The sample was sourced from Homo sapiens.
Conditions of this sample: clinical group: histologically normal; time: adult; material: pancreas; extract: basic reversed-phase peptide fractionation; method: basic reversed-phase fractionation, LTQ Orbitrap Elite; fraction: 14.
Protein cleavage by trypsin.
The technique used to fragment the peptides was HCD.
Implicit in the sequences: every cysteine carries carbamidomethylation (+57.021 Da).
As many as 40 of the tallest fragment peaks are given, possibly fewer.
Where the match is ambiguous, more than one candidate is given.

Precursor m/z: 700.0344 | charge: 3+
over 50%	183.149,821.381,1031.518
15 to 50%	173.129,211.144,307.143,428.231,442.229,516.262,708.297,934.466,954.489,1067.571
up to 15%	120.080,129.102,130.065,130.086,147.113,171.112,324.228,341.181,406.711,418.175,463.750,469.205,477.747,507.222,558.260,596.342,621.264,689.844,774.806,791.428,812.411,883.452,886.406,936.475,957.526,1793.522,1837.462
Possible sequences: {"TPDKLQQ[Deamidated]AALPLLSNAECK": 0.55, "TPDKLQ[Deamidated]QAALPLLSNAECK": 0.40}
Precursor neutral mass: 2097.081 Da
Ion assignments, taking the likeliest candidate:
y(1)-18 129.102
y(1)-17 130.086
y(1) 147.113
a(2) 171.112
int(LP-28) 183.149
int(LP) 211.144
y(2) 307.143
int(LPL) 324.228
int(PDK) 341.181
b(7)^2 406.711
y(3)-18 418.175
b(4) 442.229
b(9)^2 477.747
y(4) 507.222
y(9)^2 516.262
int(PLLSNA) 596.342
y(5) 621.264
y(6) 708.297
b(7) 812.411
y(7) 821.381
b(8) 883.452
y(8) 934.466
b(9)-18 936.475
b(9) 954.489
y(9) 1031.518
b(10) 1067.571